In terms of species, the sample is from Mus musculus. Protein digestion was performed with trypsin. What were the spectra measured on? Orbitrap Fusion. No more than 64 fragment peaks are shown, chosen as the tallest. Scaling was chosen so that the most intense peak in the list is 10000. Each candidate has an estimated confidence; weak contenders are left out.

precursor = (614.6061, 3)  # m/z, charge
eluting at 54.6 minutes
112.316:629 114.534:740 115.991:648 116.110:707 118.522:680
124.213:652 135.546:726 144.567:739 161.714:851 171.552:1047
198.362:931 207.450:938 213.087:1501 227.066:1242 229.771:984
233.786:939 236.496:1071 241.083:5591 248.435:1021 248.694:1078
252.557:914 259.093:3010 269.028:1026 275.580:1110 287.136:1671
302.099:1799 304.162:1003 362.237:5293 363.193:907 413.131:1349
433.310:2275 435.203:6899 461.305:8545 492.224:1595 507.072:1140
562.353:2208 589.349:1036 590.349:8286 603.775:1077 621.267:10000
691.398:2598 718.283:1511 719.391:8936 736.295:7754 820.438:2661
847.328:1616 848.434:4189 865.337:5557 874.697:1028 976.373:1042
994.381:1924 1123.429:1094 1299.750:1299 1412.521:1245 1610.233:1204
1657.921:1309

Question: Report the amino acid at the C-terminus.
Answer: Glutamate, written E.

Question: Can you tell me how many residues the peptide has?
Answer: 13 residues.

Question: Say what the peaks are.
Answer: 304.162 (y2) | 435.203 (y3) | 621.267 (y5) | 736.295 (y6) | 865.337 (y7) | 994.381 (y8) | 1123.429 (y9) | 362.237 (b1) | 461.305 (b2) | 590.349 (b3) | 719.391 (b4) | 848.434 (b5) | 287.136 (y2-NH3) | 718.283 (y6-H2O) | 847.328 (y7-H2O) | 976.373 (y8-H2O) | 433.310 (a2) | 562.353 (a3) | 691.398 (a4) | 820.438 (a5) | 241.083 (internal EE-H2O) | 259.093 (internal EE) | 302.099 (internal EDG)

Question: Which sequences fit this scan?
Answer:
#1 (tmtpro)-GVEEEEEDGEMRE 0.99

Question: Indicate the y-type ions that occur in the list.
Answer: y2, y3, y5, y6, y7, y8 and y9.